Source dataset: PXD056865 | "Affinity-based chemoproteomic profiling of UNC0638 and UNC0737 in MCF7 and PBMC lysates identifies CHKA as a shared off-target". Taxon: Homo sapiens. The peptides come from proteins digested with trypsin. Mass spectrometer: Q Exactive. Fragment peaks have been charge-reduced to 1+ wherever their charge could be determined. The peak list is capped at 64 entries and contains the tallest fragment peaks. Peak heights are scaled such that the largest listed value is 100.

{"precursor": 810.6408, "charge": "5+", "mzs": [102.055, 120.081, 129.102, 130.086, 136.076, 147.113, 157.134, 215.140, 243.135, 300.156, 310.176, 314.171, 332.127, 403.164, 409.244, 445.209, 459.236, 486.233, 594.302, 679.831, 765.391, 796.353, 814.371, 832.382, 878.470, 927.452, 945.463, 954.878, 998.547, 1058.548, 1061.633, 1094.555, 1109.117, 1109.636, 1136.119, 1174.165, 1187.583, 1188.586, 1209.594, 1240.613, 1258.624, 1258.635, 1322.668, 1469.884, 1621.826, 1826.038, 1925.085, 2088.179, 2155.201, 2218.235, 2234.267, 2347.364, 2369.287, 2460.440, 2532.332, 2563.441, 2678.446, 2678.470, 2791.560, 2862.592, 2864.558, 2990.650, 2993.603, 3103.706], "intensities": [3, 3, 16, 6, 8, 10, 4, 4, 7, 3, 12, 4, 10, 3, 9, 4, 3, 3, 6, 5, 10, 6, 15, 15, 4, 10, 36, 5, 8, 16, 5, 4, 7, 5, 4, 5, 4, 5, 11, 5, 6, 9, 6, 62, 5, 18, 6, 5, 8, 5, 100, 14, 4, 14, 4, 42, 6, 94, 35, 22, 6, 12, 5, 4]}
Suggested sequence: KDGNASGTTLLEALDCILPPTRPTDKPLRLPLQDVYK (good)
Calculated monoisotopic mass: 4048.1667 Da | Cleavages seen: 15 of 36 | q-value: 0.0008
Ion assignments: 102.055 = immonium E, 129.102 = y1-H2O+, 130.086 = y1-NH3+, 136.076 = immonium Y, 147.113 = y1+, 215.140 = int(TL), 243.135 = int(LE), 300.156 = int(ALD), 310.176 = y2+, 314.171 = int(LEA), 332.127 = int(LDC), 403.164 = int(ALDC), 409.244 = y3+, 445.209 = int(LDCI), 486.233 = b5+, 594.302 = b12++, 814.371 = b9-H2O+, 832.382 = b9+, 927.452 = b10-H2O+, 945.463 = b10+, 954.878 = y25+++, 1058.548 = b11+, 1109.117 = y19-NH3++, 1187.583 = b12+, 1188.586 = b12+ isotope, 1240.613 = b13-H2O+, 1258.624 = b13+, 1469.884 = y12+, 2234.267 = y19+, 2347.364 = y20+, 2460.440 = y21+, 2563.441 = y22+, 2678.470 = y23+, 2791.560 = y24+, 2862.592 = y25+